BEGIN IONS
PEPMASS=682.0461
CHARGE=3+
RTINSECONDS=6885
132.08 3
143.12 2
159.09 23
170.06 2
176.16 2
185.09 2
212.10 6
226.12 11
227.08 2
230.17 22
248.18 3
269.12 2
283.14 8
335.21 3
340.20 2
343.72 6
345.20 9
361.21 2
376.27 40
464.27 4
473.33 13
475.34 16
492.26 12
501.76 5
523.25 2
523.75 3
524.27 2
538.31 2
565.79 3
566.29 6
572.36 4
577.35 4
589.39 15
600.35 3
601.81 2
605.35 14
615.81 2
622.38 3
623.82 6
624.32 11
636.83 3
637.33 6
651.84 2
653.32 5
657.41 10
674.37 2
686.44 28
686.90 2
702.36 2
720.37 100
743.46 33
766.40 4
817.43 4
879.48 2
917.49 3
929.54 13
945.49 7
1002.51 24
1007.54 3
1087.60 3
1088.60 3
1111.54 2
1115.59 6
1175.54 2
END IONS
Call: (tmt)-DFLDPQGIWGPNVK(tmt)
P(correct): 99%
PTMs: a TMT 6/10/11-plex tag on the N-terminus and a TMT 6/10/11-plex tag on K14
Calculated mass: 2043.1195 Da
Mass error: -1.5 ppm
Matched intensity: 77%
Cleavages seen: 13 of 13
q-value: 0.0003
Assignments: 720.37 (b(4)); 376.27 (y(1)); 743.46 (y(5)); 686.44 (y(4)); 1002.51 (b(7)); 159.09 (Imm-W); 230.17 (tag ion); 475.34 (y(2)); 589.39 (y(3)); 605.35 (b(3)); 929.54 (y(6)); 492.26 (b(2)); 226.12 (internal PQ); 345.20 (b(1)); 283.14 (internal PQG); 945.49 (b(6)); 212.10 (internal PN); 343.72 (y(4)++); 1115.59 (b(8)); 572.36 (y(3)-NH3); 817.43 (b(5)); 464.27 (a(2)); 577.35 (a(3)); 1088.60 (a(8) iso1); 1087.60 (a(8)); 335.21 (y(4)-NH3++); 917.49 (a(6)); 269.12 (internal GPN); 702.36 (b(4)-H2O)

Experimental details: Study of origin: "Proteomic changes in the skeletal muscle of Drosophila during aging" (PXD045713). The sample was sourced from Drosophila melanogaster. Conditions of this sample: run type: fraction series; strain: w1118; material: thorax (skeletal muscle), male; mixed conditions: age 1 week and 8 weeks; fraction: 1. Digested with trypsin. Instrument and fragmentation method: Orbitrap Fusion, HCD.